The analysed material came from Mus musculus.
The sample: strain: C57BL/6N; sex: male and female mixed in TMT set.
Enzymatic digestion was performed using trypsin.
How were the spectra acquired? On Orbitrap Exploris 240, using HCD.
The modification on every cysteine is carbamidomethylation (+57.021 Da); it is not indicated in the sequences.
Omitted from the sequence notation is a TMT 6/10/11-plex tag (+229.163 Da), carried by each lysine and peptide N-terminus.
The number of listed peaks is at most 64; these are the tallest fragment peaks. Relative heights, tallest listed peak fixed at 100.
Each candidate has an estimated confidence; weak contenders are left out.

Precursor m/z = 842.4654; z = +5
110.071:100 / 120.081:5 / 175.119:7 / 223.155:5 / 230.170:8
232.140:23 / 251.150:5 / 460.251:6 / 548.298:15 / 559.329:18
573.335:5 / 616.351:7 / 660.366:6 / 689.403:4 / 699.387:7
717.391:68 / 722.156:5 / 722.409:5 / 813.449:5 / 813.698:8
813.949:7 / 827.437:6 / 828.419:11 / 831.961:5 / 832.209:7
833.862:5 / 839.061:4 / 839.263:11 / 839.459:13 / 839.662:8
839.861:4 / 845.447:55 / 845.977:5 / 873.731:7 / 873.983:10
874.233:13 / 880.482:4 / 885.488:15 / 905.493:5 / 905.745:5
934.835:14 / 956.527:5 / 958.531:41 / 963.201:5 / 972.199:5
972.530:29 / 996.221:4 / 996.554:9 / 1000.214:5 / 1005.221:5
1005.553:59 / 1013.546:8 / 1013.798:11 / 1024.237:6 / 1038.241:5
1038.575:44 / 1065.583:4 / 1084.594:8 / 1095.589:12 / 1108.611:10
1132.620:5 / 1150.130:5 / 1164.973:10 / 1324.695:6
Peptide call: TLDGTPAPNIDKTELVERTEYLVVHLQGSLVEGR
Confidence: 0.98
Close rivals: none found
Theoretical neutral mass: 4207.2894 Da
Matched intensity: 77%
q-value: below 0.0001
Source protein: Aminopeptidase N (Anpep, P97449)
Position in protein: 141-174
Observed mass: 4207.291 Da
Interpreted peaks: immonium H (110.071), y1 (175.119), internal HL-CO (223.155), whole tag (230.170), y2 (232.140), internal HL (251.150), y4 (460.251), y10 2+ (548.298), b3 (559.329), y5 (573.335), b4 (616.351), y6 (660.366), a5 (689.403), b5-H2O (699.387), b5 (717.391), y8-H2O (827.437), y8-NH3 (828.419), parent-NH3 5+ (839.061), parent-NH3 5+ isotope (839.263), parent-NH3 5+ 2nd isotope (839.459), parent-NH3 5+ 3rd isotope (839.662), y8 (845.447), b20 3+ (880.482), b7 (885.488), b21 3+ (934.835), b14 2+ (956.527), y9 (958.531), b22 3+ (972.530), b23 3+ (1005.553), y25 3+ (1038.241), b24 3+ (1038.575), y10 (1095.589), y27 3+ (1108.611), b11 (1324.695)